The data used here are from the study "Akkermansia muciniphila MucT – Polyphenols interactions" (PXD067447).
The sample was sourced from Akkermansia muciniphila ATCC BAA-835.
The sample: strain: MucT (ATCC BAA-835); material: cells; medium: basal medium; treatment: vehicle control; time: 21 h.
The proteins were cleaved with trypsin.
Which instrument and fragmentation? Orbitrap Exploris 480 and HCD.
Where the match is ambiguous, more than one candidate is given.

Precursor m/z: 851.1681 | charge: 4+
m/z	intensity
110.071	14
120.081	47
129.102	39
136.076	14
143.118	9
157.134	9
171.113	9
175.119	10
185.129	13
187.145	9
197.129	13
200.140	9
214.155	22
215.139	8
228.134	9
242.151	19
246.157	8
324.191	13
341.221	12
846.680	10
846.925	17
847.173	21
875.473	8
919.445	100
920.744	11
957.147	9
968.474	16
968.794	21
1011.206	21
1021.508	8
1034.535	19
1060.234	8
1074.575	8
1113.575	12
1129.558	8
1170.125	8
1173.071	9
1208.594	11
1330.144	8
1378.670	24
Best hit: QLVASFPGGEASFMETMREKMQAAAAVMKER
ID confidence: very likely
Modified residues: none
Calculated monoisotopic mass: 3400.6400 Da
Precursor mass error: +1.0 ppm
Bonds covered: 11 of 30
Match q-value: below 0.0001
Species: Akkermansia muciniphila
Observed mass: 3400.643 Da
Order not shown by the fragments: Q1-L2, A4-S5, G8-E10, F13-M21, Q22-A23, A24-E30
Ion assignments: 120.08 immonium F, 143.12 VA-CO internal, 171.11 VA internal, 175.12 y1, 214.16 a2, 242.15 b2, 324.19 b3-NH3, 341.22 b3, 846.68 p-H2O⁴⁺, 846.93 p-NH3⁴⁺, 847.17 p-NH3⁴⁺ isotope, 875.47 y8, 919.45 y25³⁺, 968.47 y26³⁺, 1074.58 y10, 1129.56 y19²⁺, 1173.07 y20²⁺, 1208.59 y21²⁺, 1330.14 y24²⁺, 1378.67 y25²⁺